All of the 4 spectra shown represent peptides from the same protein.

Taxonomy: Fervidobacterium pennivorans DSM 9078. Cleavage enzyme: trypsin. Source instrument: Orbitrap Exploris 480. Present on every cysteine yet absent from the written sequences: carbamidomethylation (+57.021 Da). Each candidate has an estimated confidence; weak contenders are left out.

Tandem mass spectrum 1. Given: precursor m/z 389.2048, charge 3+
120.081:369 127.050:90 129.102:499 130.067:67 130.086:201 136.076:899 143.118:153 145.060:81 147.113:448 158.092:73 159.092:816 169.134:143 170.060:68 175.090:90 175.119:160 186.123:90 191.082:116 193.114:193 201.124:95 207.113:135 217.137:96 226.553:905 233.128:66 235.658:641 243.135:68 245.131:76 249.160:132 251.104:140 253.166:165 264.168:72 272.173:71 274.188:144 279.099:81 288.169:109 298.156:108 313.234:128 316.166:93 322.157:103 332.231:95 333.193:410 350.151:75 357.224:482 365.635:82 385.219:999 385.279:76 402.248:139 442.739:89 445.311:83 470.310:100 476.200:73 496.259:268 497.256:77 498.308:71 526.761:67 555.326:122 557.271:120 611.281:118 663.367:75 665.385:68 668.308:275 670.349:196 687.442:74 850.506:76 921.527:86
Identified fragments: 147.11 -> y1 +K, 333.19 -> y2 +W, 496.26 -> y3 +Y, 611.28 -> y4 +D, 668.31 -> y5 +G, 526.76 -> y8^2+ +RDI, 385.22 -> b3 +IRD, 193.11 -> b3^2+, 498.31 -> b4 +I, 555.33 -> b5 +G, 670.35 -> b6 +D, 129.10 -> y1-H2O, 130.09 -> y1-NH3, 316.17 -> y2-NH3, 253.17 -> b2-NH3, 357.22 -> a3, 470.31 -> a4, 251.10 -> internal DY-CO, 279.10 -> internal DY, 322.16 -> internal YW-CO, 350.15 -> internal YW, 136.08 -> Y immonium, 159.09 -> W immonium
Best match: IRDIGDYWK
Confidence in the match: 0.99

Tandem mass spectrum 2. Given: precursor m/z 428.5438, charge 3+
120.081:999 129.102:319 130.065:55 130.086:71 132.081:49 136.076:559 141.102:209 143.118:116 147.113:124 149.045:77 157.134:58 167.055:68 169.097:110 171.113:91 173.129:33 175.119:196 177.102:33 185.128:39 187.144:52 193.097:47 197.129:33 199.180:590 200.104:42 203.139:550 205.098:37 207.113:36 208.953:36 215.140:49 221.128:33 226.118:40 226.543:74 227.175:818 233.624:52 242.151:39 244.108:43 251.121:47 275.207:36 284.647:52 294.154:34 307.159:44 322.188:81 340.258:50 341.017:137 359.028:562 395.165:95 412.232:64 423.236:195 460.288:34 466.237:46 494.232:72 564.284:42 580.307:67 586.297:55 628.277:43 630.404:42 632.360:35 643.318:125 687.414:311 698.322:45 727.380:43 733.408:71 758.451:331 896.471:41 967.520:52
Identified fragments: 175.12 -> y1 +R, 322.19 -> y2 +F, 423.24 -> y3 +T, 586.30 -> y4 +Y, 643.32 -> y5 +G, 395.17 -> b4, 494.23 -> b5 +V, 698.32 -> b7 +FG, 284.65 -> y4-H2O^2+, 466.24 -> a5, 294.15 -> internal HGV, 120.08 -> F immonium, 136.08 -> Y immonium
Best match: AEHGVFGYTFR
Confidence in the match: 0.99

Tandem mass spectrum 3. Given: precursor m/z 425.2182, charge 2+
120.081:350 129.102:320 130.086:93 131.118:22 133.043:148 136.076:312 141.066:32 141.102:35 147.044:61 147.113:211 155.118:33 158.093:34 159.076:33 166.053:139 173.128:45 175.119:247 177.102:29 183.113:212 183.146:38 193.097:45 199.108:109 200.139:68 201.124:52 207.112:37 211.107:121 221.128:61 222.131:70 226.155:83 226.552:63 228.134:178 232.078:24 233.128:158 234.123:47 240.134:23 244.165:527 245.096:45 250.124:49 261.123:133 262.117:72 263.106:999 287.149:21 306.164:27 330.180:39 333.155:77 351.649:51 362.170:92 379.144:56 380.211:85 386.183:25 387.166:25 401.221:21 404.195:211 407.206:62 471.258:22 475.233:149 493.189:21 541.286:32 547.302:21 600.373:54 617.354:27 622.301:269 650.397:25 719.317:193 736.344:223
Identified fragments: 147.11 -> y1 +K, 244.17 -> y2 +P, 404.20 -> y3 +C, 475.23 -> y4 +A, 622.30 -> y5 +F, 736.34 -> y6 +N, 228.13 -> b2 +LN, 129.10 -> y1-H2O, 130.09 -> y1-NH3, 226.16 -> y2-H2O, 386.18 -> y3-H2O, 387.17 -> y3-NH3, 719.32 -> y6-NH3, 211.11 -> b2-NH3, 200.14 -> a2, 333.16 -> internal NFA, 379.14 -> internal FAC, 493.19 -> internal NFAC, 120.08 -> F immonium, 133.04 -> C(cam) immonium
Best match: LNFACPK
Confidence in the match: 0.99

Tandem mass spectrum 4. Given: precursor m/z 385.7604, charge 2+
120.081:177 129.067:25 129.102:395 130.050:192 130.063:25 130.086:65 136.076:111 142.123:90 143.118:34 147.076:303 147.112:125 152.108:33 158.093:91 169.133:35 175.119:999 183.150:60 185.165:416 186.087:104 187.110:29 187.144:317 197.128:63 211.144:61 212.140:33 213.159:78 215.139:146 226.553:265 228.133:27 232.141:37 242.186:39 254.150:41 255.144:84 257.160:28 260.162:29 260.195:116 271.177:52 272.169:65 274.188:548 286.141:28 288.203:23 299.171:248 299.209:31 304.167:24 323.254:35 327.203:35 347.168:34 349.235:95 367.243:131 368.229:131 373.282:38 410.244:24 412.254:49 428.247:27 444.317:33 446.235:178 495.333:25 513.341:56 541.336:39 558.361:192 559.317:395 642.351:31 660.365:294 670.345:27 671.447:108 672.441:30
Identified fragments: 147.11 -> y1 +K, 260.20 -> y2 +I, 373.28 -> y3 +I, 444.32 -> y4 +A, 558.36 -> y5 +N, 671.45 -> y6 +I, 213.16 -> b2 +VI, 327.20 -> b3 +N, 129.10 -> y1-H2O, 130.09 -> y1-NH3, 242.19 -> y2-H2O, 541.34 -> y5-NH3, 185.17 -> a2, 299.21 -> a3
Best match: VINAIIK
Confidence in the match: 0.99

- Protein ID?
  cysteine-S-conjugate beta-lyase (Ferpe_0257, H9UA60).

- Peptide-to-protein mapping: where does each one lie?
  VINAIIK (51-57), AEHGVFGYTFR (59-69), LNFACPK (363-369), IRDIGDYWK (446-454).

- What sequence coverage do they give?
  In residues: 34 of 529, or 6%.